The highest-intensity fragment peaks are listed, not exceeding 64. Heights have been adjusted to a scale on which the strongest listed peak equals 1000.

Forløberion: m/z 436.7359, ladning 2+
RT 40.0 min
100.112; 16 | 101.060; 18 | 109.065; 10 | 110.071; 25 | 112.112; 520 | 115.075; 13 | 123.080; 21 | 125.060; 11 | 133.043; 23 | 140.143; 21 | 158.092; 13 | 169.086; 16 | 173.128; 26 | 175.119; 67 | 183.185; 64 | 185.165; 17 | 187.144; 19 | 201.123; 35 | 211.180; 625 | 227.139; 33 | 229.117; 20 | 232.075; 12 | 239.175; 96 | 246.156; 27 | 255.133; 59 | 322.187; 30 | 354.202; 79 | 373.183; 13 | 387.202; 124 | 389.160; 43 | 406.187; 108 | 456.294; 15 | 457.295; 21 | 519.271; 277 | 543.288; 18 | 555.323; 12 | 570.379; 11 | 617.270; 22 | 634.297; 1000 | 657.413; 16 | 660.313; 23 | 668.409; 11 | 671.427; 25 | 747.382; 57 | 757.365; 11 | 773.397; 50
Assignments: 634.297 = y5, 211.180 = a2, 519.271 = y4, 406.187 = y3, 239.175 = b2, 354.202 = b3, 175.119 = y1, 747.382 = y6, 389.160 = y3-NH3, 201.123 = int(LD-CO), 246.156 = y2, 133.043 = imm. C(cam), 617.270 = y5-NH3, 229.117 = int(LD), 158.092 = y1-NH3, 232.075 = int(C[Carbamidomethyl]A)
Proposed peptides:
  [Delta:H(2)C(2)]-VLDIC[Carbamidomethyl]AR (more likely than not)

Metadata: Peptides were produced with trypsin as the protease. The peptide ions were fragmented by HCD; the mass spectrometer was Orbitrap Exploris 480.